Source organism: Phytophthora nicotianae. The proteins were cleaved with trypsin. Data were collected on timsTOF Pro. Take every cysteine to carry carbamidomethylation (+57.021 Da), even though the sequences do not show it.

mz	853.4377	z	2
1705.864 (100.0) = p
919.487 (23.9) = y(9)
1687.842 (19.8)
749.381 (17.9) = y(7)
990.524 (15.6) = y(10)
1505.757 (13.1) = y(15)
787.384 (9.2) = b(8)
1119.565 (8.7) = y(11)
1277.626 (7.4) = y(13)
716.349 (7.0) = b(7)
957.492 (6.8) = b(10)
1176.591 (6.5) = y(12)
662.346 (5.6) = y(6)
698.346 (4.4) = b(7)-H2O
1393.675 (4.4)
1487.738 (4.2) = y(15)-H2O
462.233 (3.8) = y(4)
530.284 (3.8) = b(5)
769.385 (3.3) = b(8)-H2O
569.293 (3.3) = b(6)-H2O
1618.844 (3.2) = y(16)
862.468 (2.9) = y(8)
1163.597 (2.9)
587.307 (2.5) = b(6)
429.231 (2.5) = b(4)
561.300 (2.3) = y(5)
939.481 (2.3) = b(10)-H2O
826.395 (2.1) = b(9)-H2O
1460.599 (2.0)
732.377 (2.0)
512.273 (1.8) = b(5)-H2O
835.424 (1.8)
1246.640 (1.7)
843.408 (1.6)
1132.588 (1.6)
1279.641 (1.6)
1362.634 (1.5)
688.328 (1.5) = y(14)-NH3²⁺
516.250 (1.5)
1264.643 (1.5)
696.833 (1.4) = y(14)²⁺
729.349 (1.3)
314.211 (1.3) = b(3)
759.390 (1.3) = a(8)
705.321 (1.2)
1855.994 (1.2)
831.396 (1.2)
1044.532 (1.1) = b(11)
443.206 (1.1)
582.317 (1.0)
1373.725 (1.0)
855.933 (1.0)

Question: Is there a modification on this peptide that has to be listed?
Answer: No.

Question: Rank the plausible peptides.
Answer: {"SLLDTGEAGLSTVEASR": "99%"}

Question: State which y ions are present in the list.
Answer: y4, y5, y6, y7, y8, y9, y10, y11, y12, y13, y14, y15 and y16.

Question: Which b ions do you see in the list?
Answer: b3, b4, b5, b6, b7, b8, b10 and b11.

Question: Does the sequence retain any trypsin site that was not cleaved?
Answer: Zero missed sites.

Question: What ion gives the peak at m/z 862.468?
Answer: m/z 862.468 is due to y(8), that is, the last 8 residues (LSTVEASR), charge 1+.